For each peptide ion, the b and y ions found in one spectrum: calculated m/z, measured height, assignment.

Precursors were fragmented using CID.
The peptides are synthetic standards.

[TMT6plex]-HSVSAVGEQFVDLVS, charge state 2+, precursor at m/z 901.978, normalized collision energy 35
553.330,2 "b3"
562.799,9 "b9++"
636.333,14 "b10++"
640.362,1 "b4"
685.867,14 "b11++"
711.399,3 "b5"
743.380,100 "b12++"
799.922,43 "b13++"
810.467,10 "b6"
849.457,38 "b14++"
867.489,1 "b7"
996.531,5 "b8"
1124.590,4 "b9"
1271.658,2 "b10"
1370.727,2 "b11"

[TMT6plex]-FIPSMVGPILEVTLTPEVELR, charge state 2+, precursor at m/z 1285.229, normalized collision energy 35
377.239,30 "b1"
417.246,2 "y3"
490.323,100 "b2"
516.314,13 "y4"
587.375,4 "b3"
674.407,18 "b4"
742.409,39 "y6"
804.964,8 "y14++"
805.448,37 "b5"
833.475,2 "y15++"
843.457,28 "y7"
883.009,10 "y16++"
904.516,55 "b6"
948.529,3 "y17++"
956.541,20 "y8"
961.538,28 "b7"
992.045,4 "y18++"
1040.572,12 "y19++"
1057.589,34 "y9"
1058.591,11 "b8"
1097.114,23 "y20++"
1156.657,43 "y10"
1171.675,18 "b9"
1285.700,1 "y11"
1398.784,13 "y12"
1413.801,24 "b11"
1511.868,3 "y13"
1512.870,27 "b12"
1608.921,34 "y14"
1613.917,12 "b13"
1665.942,87 "y15"
1727.001,9 "b14"
1765.011,21 "y16"
1828.049,20 "b15"
1896.051,7 "y17"
1983.083,4 "y18"

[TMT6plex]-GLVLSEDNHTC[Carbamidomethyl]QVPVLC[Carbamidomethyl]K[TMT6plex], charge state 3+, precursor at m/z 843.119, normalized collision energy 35
287.192,3 "b1"
376.276,30 "y1"
400.276,2 "b2"
423.259,2 "y5++"
472.794,12 "y6++"
499.344,12 "b3"
536.306,17 "y2"
536.823,2 "y7++"
597.819,16 "b9++"
612.428,10 "b4"
616.838,6 "y8++"
648.343,20 "b10++"
649.390,32 "y3"
667.362,3 "y9++"
699.460,10 "b5"
728.359,22 "b11++"
735.892,11 "y10++"
748.459,7 "y4"
792.913,100 "y11++"
828.503,32 "b6"
845.512,6 "y5"
890.448,9 "b14++"
939.983,13 "b15++"
943.530,34 "b7"
944.580,13 "y6"
958.464,2 "y14++"
996.525,9 "b16++"
1015.006,4 "y15++"
1057.573,16 "b8"
1064.540,4 "y16++"
1072.639,11 "y7"
1076.540,12 "b17++"
1121.082,2 "y17++"
1194.632,6 "b9"
1232.669,11 "y8"
1295.679,4 "b10"
1333.717,3 "y9"
1455.710,3 "b11"
1583.769,1 "b12"
1682.837,2 "b13"

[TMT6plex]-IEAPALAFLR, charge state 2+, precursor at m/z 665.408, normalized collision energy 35
288.203,2 "y2"
343.254,34 "b1"
435.271,4 "y3"
472.297,78 "b2"
506.309,6 "y4"
543.334,48 "b3"
619.393,5 "y5"
640.387,2 "b4"
690.430,4 "y6"
711.424,44 "b5"
787.482,77 "y7"
824.508,35 "b6"
858.520,84 "y8"
895.545,69 "b7"
987.562,100 "y9"
1042.613,42 "b8"
1155.698,32 "b9"

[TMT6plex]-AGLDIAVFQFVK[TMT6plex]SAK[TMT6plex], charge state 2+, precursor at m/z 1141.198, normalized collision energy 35
358.229,4 "b2"
376.276,17 "y1"
447.313,12 "y2"
471.313,14 "b3"
534.345,18 "y3"
586.340,100 "b4"
633.403,5 "y7++"
699.424,37 "b5"
706.937,9 "y8++"
756.471,6 "y9++"
770.461,64 "b6"
791.990,5 "y10++"
848.532,49 "y11++"
869.529,55 "b7"
874.529,21 "b12++"
891.603,40 "y4"
906.045,10 "y12++"
918.045,8 "b13++"
953.564,15 "b14++"
962.587,10 "y13++"
990.671,39 "y5"
1016.598,27 "b8"
1144.656,7 "b9"
1265.798,24 "y7"
1291.725,19 "b10"
1390.793,16 "b11"
1412.867,65 "y8"
1511.935,24 "y9"
1582.972,32 "y10"
1696.056,42 "y11"
1748.051,11 "b12"
1811.083,9 "y12"
1835.083,5 "b13"
1906.120,6 "b14"
1924.167,5 "y13"
1981.189,5 "y14"

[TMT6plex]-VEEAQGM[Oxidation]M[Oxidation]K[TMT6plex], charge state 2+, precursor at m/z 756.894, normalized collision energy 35
329.239,51 "b1"
376.276,22 "y1"
458.281,78 "b2"
463.735,3 "y6++"
523.311,19 "y2"
587.324,97 "b3"
658.361,100 "b4"
670.347,10 "y3"
727.368,61 "y4"
786.419,75 "b5"
843.441,21 "b6"
855.427,17 "y5"
926.464,65 "y6"
990.476,17 "b7"
1055.506,40 "y7"
1137.512,17 "b8"
1184.549,40 "y8"

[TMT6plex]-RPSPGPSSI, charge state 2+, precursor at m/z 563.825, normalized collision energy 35
219.134,13 "y2"
362.719,20 "b5++"
386.271,53 "b1"
403.219,47 "y4"
411.245,27 "b6++"
454.761,67 "b7++"
460.240,7 "y5"
483.324,20 "b2"
498.277,100 "b8++"
557.293,60 "y6"
724.430,27 "b5"
741.378,33 "y8"
908.515,13 "b7"

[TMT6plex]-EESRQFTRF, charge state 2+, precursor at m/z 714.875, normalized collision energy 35
322.187,1 "y2"
359.213,11 "b1"
423.235,2 "y3"
430.227,1 "b5++"
471.251,11 "y7++"
488.255,22 "b2"
535.773,12 "y8++"
554.285,5 "b7++"
570.303,2 "y4"
575.287,4 "b3"
632.336,100 "b8++"
698.362,16 "y5"
731.389,6 "b4"
859.447,1 "b5"
941.495,14 "y7"
1006.516,1 "b6"
1070.538,4 "y8"
1107.563,4 "b7"

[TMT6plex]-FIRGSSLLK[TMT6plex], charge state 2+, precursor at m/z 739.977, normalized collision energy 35
345.242,1 "y4++"
376.276,100 "y1"
377.239,27 "b1"
388.758,1 "y5++"
417.268,3 "y6++"
439.258,3 "b6++"
489.360,42 "y2"
490.323,21 "b2"
495.319,6 "y7++"
495.800,10 "b7++"
551.861,32 "y8++"
602.444,23 "y3"
646.424,56 "b3"
689.476,57 "y4"
703.445,49 "b4"
776.508,12 "y5"
790.477,5 "b5"
833.529,90 "y6"
877.509,10 "b6"
989.630,14 "y7"
990.593,23 "b7"
1102.715,14 "y8"
1103.677,66 "b8"

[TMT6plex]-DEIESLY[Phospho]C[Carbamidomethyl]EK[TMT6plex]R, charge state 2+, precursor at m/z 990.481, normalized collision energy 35
345.197,100 "b1"
474.240,53 "b2"
532.377,78 "y2"
587.324,39 "b3"
632.802,9 "y7++"
661.419,10 "y3"
716.366,94 "b4"
753.865,17 "y9++"
803.398,61 "b5"
818.386,66 "y10++"
821.450,37 "y4"
903.425,39 "b10++"
916.482,44 "b6"
1064.480,30 "y5"
1159.512,22 "b7"
1177.564,10 "y6"
1264.596,76 "y7"
1319.543,6 "b8"
1393.638,14 "y8"
1448.585,37 "b9"
1506.723,23 "y9"
1635.765,30 "y10"
1805.843,12 "b10"